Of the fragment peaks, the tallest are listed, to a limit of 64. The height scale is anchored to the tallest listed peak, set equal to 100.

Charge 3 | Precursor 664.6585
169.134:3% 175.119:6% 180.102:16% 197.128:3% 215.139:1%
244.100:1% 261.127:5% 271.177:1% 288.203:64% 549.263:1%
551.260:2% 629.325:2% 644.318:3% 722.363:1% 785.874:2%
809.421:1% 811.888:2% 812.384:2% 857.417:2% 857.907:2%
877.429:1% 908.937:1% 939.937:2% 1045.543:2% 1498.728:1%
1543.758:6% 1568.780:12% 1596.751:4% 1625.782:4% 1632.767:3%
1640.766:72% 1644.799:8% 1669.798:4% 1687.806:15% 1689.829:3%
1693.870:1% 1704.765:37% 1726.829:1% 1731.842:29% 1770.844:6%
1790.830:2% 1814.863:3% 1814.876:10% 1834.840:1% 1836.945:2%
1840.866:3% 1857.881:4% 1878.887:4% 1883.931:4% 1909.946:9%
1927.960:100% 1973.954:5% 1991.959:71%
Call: none found

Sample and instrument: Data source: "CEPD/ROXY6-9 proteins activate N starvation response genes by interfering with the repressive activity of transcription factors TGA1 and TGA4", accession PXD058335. Sample origin: Arabidopsis thaliana. Experimental condition: strain: Col-0; material: root; treatment: biotin 150 µM, 1 h; extract: streptavidin pull-down of biotinylated proteins. Proteolytic enzyme: trypsin. Instrument of acquisition: Q Exactive HF. Charge deconvolution was applied to those fragments whose charge was readable.